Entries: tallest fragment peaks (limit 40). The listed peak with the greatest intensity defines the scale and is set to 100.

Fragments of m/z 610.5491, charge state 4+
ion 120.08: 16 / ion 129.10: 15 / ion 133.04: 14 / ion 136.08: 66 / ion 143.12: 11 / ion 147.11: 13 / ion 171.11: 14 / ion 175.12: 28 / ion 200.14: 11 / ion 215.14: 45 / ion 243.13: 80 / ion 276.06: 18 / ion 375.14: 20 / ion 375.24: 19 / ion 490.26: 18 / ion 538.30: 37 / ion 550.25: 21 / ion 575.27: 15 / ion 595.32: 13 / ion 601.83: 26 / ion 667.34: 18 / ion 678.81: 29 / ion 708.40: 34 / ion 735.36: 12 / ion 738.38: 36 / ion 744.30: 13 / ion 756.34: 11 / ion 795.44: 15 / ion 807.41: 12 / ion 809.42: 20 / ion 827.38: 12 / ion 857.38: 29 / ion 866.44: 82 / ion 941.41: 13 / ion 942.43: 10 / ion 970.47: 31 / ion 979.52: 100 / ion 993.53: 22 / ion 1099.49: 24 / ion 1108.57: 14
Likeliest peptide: YPSGHSDILLGTVSANAEHWER (probable, 90%)
Monoisotopic mass: 2438.1615 Da | Mass error: +2.4 ppm | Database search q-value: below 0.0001 | Residues whose order the peaks leave open: Y1-D7, G11-V13, S14-A15, E18-E21
Matched peaks: imm. Y 136.08, y1+ 175.12, y9++ 550.25, y12++ 678.81, y13++ 735.36, b7+ 744.30, y5+ 756.34, y6+ 827.38, b8+ 857.38, y7+ 941.41, b9+ 970.47, y9+ 1099.49
Likely co-fragmented peptide: IELGAADYTLR/2 at m/z 611.33, with b2+ 243.13, y5+ 667.34, y6+ 738.38, y7+ 809.42, y8+ 866.44, y9+ 979.52, y10+ 1108.57

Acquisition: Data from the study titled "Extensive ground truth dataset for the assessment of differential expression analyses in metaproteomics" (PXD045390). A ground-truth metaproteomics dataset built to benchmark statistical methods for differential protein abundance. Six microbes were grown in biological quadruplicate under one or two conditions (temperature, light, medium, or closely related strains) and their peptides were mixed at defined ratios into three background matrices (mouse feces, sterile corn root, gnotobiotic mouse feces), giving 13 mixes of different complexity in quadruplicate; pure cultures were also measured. The protein sample was treated with trypsin for digestion. How were the spectra acquired? On Orbitrap Exploris 480, using HCD.